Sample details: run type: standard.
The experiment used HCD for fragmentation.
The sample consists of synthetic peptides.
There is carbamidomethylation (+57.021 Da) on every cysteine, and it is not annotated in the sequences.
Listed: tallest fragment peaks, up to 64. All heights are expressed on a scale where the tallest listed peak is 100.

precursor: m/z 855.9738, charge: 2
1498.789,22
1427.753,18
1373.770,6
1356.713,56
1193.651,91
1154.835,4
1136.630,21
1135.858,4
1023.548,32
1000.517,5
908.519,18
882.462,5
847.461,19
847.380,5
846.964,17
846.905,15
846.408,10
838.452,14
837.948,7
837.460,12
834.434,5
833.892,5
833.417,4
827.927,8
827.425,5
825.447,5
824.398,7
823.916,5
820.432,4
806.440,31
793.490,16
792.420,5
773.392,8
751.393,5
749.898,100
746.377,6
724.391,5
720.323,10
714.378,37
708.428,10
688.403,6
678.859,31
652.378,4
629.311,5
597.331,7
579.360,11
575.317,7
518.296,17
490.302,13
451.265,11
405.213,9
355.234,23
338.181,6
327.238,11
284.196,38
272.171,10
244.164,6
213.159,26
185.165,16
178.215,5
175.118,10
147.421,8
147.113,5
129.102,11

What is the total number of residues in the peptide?
Residues: 15.

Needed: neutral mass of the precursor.
1709.933 Da, obtained as 2 × (m/z − 1.00728).

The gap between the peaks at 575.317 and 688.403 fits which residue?
Subtraction gives 113.086, which matches the residue mass of leucine or isoleucine (L/I) (113.084).

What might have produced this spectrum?
1. VLAAYGLDDTLKLYR [high, 99%]

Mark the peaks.
749.898 y13++, 1193.651 y10, 1356.713 y11, 284.196 b3, 714.378 y12++, 1023.548 y8, 678.859 y11++, 806.440 y14++, 213.159 b2, 355.234 b4, 1498.789 y13, 1136.630 y9, 847.461 p-NH3++, 1427.753 y12, 908.519 y7, 846.964 p-H2O++, 518.296 b5, 793.490 y6, 185.165 a2, 490.302 a5, 451.265 y3, 327.238 a4, 579.360 y4, 175.118 y1, 405.213 int. AYGL, 597.331 y10++, 575.317 b6, 338.181 y2, 688.403 b7, 1373.770 b13

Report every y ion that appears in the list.
y1, y2, y3, y4, y6, y7, y8, y9, y10, y11, y12, y13 and y14.

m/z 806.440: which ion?
m/z 806.440 = y14++; the last 14 residues (LAAYGLDDTLKLYR), charge 2+.

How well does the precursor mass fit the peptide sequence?
Calculated m/z 855.9749 implies an error of -1.3 ppm.

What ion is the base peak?
For m/z 749.898, the assignment is y13++: the last 13 residues (AAYGLDDTLKLYR), charge 2+.